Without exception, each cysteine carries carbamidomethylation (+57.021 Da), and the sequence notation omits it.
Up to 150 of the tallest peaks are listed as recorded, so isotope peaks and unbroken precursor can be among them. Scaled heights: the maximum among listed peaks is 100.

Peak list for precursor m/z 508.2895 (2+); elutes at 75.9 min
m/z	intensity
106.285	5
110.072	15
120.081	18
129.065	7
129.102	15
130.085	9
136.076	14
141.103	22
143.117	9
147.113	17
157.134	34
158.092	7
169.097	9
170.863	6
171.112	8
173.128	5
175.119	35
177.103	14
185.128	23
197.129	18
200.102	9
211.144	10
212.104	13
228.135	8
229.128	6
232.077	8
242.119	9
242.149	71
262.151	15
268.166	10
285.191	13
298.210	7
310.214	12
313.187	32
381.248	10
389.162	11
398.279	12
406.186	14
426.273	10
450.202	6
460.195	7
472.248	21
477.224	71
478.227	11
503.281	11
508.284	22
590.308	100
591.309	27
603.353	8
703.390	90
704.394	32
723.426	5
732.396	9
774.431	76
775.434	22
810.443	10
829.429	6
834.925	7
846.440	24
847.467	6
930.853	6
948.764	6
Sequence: AGLALLACAR
How sure: near certain
Formula: C43H78N14O12S
Calculated mass: 1014.5644 Da
Explained intensity: 64%
Cleavages seen: 7 of 9
Protein match: ATPase with possible chaperone-like activity (MoxR-like) (moxR, Q1LH78)
Precursor neutral mass: 1014.564 Da
Order taken from the database: A1-G2, C8-A9
Fragment ions:
129.065	b(2)+
143.117	int. GL-CO
157.134	int. LA-CO
158.092	y(1)-NH3+
171.112	int. GL
175.119	y(1)+
185.128	int. LA
229.128	y(2)-NH3+
232.077	int. AC
242.149	b(3)+
285.191	a(4)+
298.210	int. LAL
313.187	b(4)+
389.162	y(3)-NH3+
398.279	a(5)+
406.186	y(3)+
426.273	b(5)+
460.195	y(4)-NH3+
477.224	y(4)+
478.227	y(4)+ 13C
590.308	y(5)+
591.309	y(5)+ 13C
703.390	y(6)+
704.394	y(6)+ 13C
774.431	y(7)+
775.434	y(7)+ 13C

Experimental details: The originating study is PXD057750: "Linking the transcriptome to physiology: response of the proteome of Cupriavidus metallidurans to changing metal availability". Sample: Cupriavidus metallidurans CH34. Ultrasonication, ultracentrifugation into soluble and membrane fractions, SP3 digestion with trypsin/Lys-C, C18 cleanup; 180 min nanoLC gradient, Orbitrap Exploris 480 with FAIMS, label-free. Experimental condition: medium: Tris-buffered mineral salt medium with sodium gluconate. Enzyme: trypsin. Measured on Orbitrap Exploris 480 (HCD).